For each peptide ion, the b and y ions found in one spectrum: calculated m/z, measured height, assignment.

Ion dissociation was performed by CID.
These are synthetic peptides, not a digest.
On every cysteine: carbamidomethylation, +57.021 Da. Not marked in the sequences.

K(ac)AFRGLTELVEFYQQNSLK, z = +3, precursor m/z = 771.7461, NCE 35
242.15(1) b2
260.20(4) y2
347.23(9) y3
359.20(2) y6^2
389.22(1) b3
408.74(2) b7^2
440.73(3) y7^2
461.27(21) y4
473.26(17) b8^2
514.26(10) y8^2
529.80(54) b9^2
545.32(3) b4
578.79(5) y9^2
579.34(43) b10^2
589.33(28) y5
602.34(3) b5
628.32(6) y10^2
643.86(55) b11^2
684.86(4) y11^2
715.42(11) b6
717.39(100) y6
749.38(15) y12^2
798.92(34) b13^2
799.91(7) y13^2
816.47(4) b7
856.45(3) y14^2
862.95(52) b14^2
880.45(42) y7
884.96(2) y15^2
926.98(50) b15^2
945.52(13) b8
963.01(3) y16^2
984.00(32) b16^2
1027.52(56) y8
1036.54(3) y17^2
1058.60(17) b9
1072.06(2) y18^2
1084.06(41) b18^2
1156.56(28) y9
1157.67(34) b10
1255.63(5) y10
1286.71(11) b11
1433.78(3) b12
1596.84(2) b13

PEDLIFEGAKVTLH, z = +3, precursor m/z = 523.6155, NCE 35
156.08(13) y1
227.10(19) b2
235.14(1) y4^2
269.16(4) y2
299.19(4) y5^2
334.71(5) y6^2
342.13(30) b3
363.22(33) y7^2
370.21(8) y3
427.74(13) y8^2
455.21(21) b4
469.28(19) y4
501.27(26) y9^2
557.82(37) y10^2
568.30(26) b5
597.37(13) y5
600.32(8) b11^2
614.36(32) y11^2
650.84(10) b12^2
668.41(5) y6
671.87(100) y12^2
707.38(15) b13^2
715.37(11) b6
725.43(23) y7
736.39(74) y13^2
844.41(11) b7
854.47(11) y8
901.43(2) b8
972.47(5) b9
1001.54(13) y9
1100.56(1) b10
1114.63(1) y10
1300.68(1) b12

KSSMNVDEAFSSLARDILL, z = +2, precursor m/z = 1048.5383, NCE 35
358.27(1) y3
434.21(2) b4
548.25(3) b5
567.83(1) y10^2
598.77(2) b11^2
603.35(1) y11^2
629.40(11) y5
642.28(2) b12^2
647.32(9) b6
698.82(2) b13^2
700.44(15) y6
725.38(2) y13^2
734.34(2) b14^2
762.35(41) b7
812.39(12) b15^2
813.52(12) y7
831.94(2) y15^2
869.91(73) b16^2
891.39(15) b8
897.46(5) y16^2
900.55(22) y8
926.45(79) b17^2
962.42(14) b9
982.99(100) b18^2
984.49(9) y18^2
987.58(33) y9
1109.49(11) b10
1134.65(32) y10
1196.53(7) b11
1205.69(37) y11
1283.56(3) b12
1334.73(60) y12
1396.64(7) b13
1449.76(45) y13
1467.68(4) b14
1548.83(13) y14
1623.78(1) b15
1662.87(12) y15
1738.81(1) b16
1793.91(4) y16
1880.94(5) y17
1967.97(6) y18

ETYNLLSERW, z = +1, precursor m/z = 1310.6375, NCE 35
490.24(13) y3
577.27(5) y4
621.29(8) b5
690.36(9) y5
734.37(4) b6
803.44(10) y6
917.48(6) y7
950.45(2) b8
1080.55(18) y8
1106.55(100) b9
1181.59(80) y9

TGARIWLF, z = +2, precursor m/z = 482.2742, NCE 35
159.08(1) b2
166.09(35) y1
279.17(21) y2
343.19(6) b6^2
386.21(55) b4
399.73(72) b7^2
431.75(1) y7^2
465.25(10) y3
499.30(18) b5
578.33(2) y4
685.38(39) b6
734.43(2) y5
798.46(100) b7
805.47(3) y6

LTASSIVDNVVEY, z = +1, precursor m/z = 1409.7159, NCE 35
573.32(4) b6
623.30(3) y5
672.39(6) b7
738.33(3) y6
787.42(12) b8
837.40(12) y7
901.46(12) b9
950.48(9) y8
1000.53(100) b10
1037.52(6) y9
1099.60(55) b11
1124.55(4) y10
1195.58(4) y11
1228.64(99) b12

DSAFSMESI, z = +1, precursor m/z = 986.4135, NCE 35
348.18(4) y3
421.17(3) b4
479.22(4) y4
508.20(6) b5
566.25(15) y5
639.24(22) b6
713.32(16) y6
768.29(87) b7
784.35(12) y7
855.32(100) b8
871.39(4) y8

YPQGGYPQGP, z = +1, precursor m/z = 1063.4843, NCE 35
301.15(2) y3
389.18(3) b3
446.20(1) b4
503.22(15) b5
666.29(3) b6
763.34(91) b7
803.37(100) y8
900.42(2) y9